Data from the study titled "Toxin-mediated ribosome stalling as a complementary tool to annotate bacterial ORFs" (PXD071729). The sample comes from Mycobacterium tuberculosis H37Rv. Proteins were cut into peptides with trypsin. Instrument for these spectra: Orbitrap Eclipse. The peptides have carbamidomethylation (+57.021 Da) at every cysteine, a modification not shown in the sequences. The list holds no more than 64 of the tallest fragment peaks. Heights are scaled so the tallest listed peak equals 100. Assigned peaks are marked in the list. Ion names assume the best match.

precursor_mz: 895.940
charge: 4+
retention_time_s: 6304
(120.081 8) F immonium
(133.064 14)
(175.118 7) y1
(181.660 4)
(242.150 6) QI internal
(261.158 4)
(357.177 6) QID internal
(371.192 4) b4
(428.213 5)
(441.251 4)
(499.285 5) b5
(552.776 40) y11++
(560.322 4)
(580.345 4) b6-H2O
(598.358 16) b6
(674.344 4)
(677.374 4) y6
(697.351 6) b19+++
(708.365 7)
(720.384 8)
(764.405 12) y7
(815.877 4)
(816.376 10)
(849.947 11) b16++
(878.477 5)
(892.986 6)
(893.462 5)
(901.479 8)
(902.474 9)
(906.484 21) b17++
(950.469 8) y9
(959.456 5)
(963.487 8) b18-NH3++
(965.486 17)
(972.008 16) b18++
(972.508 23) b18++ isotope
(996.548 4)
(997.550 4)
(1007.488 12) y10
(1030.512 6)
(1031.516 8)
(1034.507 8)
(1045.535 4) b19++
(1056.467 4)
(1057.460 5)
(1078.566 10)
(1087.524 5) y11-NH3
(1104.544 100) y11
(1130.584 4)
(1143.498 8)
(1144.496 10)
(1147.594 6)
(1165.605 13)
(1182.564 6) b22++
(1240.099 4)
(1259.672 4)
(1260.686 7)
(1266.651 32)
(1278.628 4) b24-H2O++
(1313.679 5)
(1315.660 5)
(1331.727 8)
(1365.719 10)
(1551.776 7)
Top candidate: AALDKVPALNPHQIDDLMM(+15.99)GCGLPGGESGFNIAR (probable, 85%)
Calculated mass: 3579.7272 Da; Matched intensity: 53%; Cleavages seen: 14 of 33; Protein match: Probable beta-ketoacyl CoA thiolase FadA3 (fadA3, O53422); Protein positions: 37-70; Organism: Mycobacterium tuberculosis; Precursor neutral mass: 3579.731 Da